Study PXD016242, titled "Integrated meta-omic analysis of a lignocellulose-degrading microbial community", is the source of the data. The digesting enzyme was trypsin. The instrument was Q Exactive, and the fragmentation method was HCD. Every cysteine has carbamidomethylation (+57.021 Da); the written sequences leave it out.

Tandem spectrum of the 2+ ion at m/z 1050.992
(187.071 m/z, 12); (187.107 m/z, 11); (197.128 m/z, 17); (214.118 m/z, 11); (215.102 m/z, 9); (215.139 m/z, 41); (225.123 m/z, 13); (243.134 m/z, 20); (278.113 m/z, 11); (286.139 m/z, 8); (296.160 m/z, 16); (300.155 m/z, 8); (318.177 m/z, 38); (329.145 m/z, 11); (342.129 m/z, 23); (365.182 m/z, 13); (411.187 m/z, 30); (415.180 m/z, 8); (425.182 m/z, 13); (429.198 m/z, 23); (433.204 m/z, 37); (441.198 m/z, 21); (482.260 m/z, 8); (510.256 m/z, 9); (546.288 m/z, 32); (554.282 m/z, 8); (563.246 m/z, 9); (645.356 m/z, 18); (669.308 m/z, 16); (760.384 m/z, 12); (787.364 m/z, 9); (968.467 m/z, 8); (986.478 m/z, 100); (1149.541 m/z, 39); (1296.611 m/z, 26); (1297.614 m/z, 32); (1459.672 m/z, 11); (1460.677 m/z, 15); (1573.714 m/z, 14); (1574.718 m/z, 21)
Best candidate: EIADVNYFYPEDVIDGGGK (prob. 99%)
Modifications: none
Molecular formula: C95H137N21O33
Monoisotopic mass: 2099.9688 Da
Share of listed intensity explained: 93%
Bond coverage: 12 of 18
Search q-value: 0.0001
Species: Acetivibrio thermocellus
Observed mass: 2099.969 Da
Stretches of unproven order: E1-I2, A3-D4, P10-E11, G16-K19
Peak annotations: y10 = 986.478 | a2 = 215.139 | y11 = 1149.541 | y4 = 318.177 | y5 = 433.204 | y12 isotope = 1297.614 | y6 = 546.288 | b4-H2O = 411.187 | y12 = 1296.611 | internal PED = 342.129 | b4 = 429.198 | y14 isotope = 1574.718 | internal PEDV = 441.198 | b2 = 243.134 | y7 = 645.356 | b3-H2O = 296.160 | internal PEDVID = 669.308 | y13 isotope = 1460.677 | y14 = 1573.714 | internal NYF = 425.182 | b2-H2O = 225.123 | y8 = 760.384 | internal AD = 187.071 | y13 = 1459.672 | internal NY = 278.113 | internal DVN = 329.145 | internal VN = 214.118 | y2-NH3 = 187.107 | y14++ = 787.364 | b5-H2O = 510.256 | internal DV = 215.102 | y10-H2O = 968.467 | internal IAD = 300.155 | internal PEDVI = 554.282 | internal ADV = 286.139